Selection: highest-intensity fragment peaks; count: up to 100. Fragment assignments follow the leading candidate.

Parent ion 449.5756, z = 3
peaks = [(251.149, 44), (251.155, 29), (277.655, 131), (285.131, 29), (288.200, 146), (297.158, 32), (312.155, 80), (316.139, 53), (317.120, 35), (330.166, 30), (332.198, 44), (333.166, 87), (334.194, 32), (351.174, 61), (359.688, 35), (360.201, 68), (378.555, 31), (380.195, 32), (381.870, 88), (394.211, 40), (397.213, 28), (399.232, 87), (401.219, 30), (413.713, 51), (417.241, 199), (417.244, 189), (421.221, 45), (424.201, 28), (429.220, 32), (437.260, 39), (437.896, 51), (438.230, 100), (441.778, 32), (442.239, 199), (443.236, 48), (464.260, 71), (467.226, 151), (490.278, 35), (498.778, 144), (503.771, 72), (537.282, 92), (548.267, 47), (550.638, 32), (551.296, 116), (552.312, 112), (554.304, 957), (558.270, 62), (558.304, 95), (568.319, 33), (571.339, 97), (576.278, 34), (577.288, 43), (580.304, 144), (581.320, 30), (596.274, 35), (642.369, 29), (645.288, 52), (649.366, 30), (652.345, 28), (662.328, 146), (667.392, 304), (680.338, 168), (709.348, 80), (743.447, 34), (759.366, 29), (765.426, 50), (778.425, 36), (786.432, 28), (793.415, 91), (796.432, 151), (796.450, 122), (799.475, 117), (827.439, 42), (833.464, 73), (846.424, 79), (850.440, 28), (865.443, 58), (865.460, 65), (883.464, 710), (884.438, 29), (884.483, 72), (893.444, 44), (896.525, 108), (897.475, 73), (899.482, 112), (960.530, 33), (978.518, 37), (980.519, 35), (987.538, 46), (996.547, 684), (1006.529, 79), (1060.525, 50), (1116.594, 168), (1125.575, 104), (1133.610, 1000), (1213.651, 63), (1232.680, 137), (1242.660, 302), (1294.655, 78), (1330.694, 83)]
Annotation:
y(2) +LR 288.200
y(3) +E 417.244
y(4) +H 554.304
y(4)++ 277.655
y(5) +I 667.392
y(5)++ 334.194
y(6) +E 796.432
y(7) +S 883.464
y(7)++ 442.239
y(8) +L 996.547
y(8)++ 498.778
y(9) +H 1133.610
y(10) +V 1232.680
b(3) +NVH 351.174
b(4) +L 464.260
b(5) +S 551.296
b(6) +E 680.338
b(7) +I 793.415
b(7)++ 397.213
y(3)-H2O 399.232
y(4)-NH3 537.282
y(5)-H2O 649.366
y(6)-H2O 778.425
y(7)-H2O 865.460
y(8)-H2O 978.518
y(9)-NH3 1116.594
y(9)-H2O++ 558.304
b(3)-H2O 333.166
b(6)-H2O 662.328
a(6) 652.345
a(7) 765.426
int. HL 251.149
int. LSE-H2O 312.155
int. LSE 330.166
int. EIH 380.195
int. HLSE 467.226
Possible identities:
  NVHLSEIHELR (0.99)
Formula: C58H95N19O18 | Matched intensity: 62% | Backbone bonds with an ion: 9 of 10 | From protein: Phosphoribosylamine--glycine ligase (purD, A0A3M7LCL0) | Protein positions: 43-53 | Order not shown by the fragments: L10-R11

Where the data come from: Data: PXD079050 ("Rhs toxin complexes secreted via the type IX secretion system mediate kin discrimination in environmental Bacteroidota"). Biological source: Chryseobacterium nematophagum. Conditions of this sample: material: culture supernatant (secreted proteins); time: overnight culture; extract: TCA precipitation. Enzyme used for proteolysis: trypsin. Spectrometer: timsTOF HT.